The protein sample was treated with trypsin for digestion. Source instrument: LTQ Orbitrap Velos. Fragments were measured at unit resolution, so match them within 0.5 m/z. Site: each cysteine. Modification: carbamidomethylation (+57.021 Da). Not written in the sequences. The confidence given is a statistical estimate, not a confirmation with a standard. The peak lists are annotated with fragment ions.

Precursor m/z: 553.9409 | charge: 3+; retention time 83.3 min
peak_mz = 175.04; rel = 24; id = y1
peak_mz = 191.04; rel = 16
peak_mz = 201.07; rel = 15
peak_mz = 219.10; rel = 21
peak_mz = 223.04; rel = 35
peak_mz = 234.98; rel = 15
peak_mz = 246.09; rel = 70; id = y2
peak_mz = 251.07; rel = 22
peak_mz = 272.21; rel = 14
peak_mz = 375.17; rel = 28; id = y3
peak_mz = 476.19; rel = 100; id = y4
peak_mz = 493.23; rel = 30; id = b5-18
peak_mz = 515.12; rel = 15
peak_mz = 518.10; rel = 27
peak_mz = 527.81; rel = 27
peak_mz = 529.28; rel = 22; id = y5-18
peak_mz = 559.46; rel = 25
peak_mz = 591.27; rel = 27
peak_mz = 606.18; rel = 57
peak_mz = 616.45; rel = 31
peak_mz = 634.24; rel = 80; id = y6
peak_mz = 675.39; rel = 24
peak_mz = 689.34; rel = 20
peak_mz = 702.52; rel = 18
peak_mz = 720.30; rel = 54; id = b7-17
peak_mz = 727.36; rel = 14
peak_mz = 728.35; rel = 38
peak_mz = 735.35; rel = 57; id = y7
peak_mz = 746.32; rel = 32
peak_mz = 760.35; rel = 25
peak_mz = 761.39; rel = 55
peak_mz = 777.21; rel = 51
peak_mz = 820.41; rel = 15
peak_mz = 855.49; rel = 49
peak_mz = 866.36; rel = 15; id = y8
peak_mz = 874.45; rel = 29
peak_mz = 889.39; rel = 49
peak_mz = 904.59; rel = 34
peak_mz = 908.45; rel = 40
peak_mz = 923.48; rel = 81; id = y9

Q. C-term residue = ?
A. Arginine, i.e. R.

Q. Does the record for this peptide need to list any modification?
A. Nope.

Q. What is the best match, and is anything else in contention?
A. {"QMGGHLIGMTSATEAR": "99%"}